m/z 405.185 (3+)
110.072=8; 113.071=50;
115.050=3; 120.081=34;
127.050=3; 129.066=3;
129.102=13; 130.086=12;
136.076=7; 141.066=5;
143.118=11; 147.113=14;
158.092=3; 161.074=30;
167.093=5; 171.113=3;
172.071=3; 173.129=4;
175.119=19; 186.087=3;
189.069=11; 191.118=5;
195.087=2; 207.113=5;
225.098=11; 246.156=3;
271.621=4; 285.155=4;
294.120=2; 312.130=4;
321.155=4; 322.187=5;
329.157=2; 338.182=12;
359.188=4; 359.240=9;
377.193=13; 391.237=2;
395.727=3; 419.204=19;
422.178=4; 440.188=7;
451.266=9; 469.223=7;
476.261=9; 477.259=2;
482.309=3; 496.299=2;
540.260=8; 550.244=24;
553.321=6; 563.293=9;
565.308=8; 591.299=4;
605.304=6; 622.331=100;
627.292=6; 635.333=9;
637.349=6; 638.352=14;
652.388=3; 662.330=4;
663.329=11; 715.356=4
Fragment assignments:
- 175.119: y1+ +R
- 322.187: y2+ +F
- 469.223: y3+ +M[+15.9949]
- 540.260: y4+ +A
- 627.292: y5+ +S
- 225.098: b2+ +SH
- 312.130: b3+ +S
- 440.188: b4+ +Q
- 158.092: y1-NH3+
- 476.261: y4-CH4SO+
- 563.293: y5-CH4SO+
- 294.120: b3-H2O+
- 422.178: b4-H2O+
- 110.072: imm. H
- 120.081: imm. F
Ranked matches:
#1 SHSQFSAM[+15.9949]FR (prob. 99%)
Modified residues: oxidation on M8
Monoisotopic mass: 1212.5346 Da
Explained intensity: 22%
Protein's organism: Phaffia rhodozyma
Measured neutral mass: 1212.533 Da

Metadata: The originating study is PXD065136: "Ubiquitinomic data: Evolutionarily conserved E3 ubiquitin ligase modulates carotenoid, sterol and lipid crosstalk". This one is from Phaffia rhodozyma. Conditions of this sample: strain: CBS 6938; material: cells; time: 12 h culture; extract: K-ε-GG ubiquitin remnant peptide enrichment. The proteins were cleaved with trypsin. Fragmentation: HCD; instrument: Q Exactive HF-X.